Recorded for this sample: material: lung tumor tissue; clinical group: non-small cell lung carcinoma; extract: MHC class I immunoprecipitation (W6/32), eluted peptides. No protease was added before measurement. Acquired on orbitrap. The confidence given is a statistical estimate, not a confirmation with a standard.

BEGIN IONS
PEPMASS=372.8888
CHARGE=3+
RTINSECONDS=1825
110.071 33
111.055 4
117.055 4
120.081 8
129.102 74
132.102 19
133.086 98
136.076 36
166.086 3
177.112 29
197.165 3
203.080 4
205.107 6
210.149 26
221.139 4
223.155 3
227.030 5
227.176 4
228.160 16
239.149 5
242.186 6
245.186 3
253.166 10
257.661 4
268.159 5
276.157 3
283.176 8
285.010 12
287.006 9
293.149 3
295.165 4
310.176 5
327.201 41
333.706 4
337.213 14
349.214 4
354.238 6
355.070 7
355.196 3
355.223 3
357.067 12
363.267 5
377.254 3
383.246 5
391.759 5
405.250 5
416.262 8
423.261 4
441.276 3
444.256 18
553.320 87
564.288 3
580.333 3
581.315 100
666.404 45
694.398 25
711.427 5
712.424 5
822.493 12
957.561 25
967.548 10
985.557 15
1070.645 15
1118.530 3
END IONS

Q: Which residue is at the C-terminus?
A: L/I = leucine or isoleucine.

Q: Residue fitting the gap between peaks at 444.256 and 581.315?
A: Gap 137.059: histidine (H), residue mass 137.059.

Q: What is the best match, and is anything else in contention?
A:
1. IRSSHIKYI (confident, 99%)

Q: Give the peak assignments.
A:
* 581.315 = b5+
* 553.320 = a5+
* 666.404 = a6+
* 136.076 = Y immonium
* 110.071 = H immonium
* 694.398 = b6+
* 957.561 = a8+
* 132.102 = y1+
* 444.256 = b4+
* 985.557 = b8+
* 822.493 = b7+
* 967.548 = b8-H2O+
* 253.166 = b2-NH3+
* 416.262 = a4+
* 405.250 = y3-H2O+
* 423.261 = y3+
* 295.165 = y2+
* 564.288 = b5-NH3+

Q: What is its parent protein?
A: Acyl-protein thioesterase 1 (LYPLA1, O75608), residues 44 to 52.

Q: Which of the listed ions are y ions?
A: y1, y2 and y3.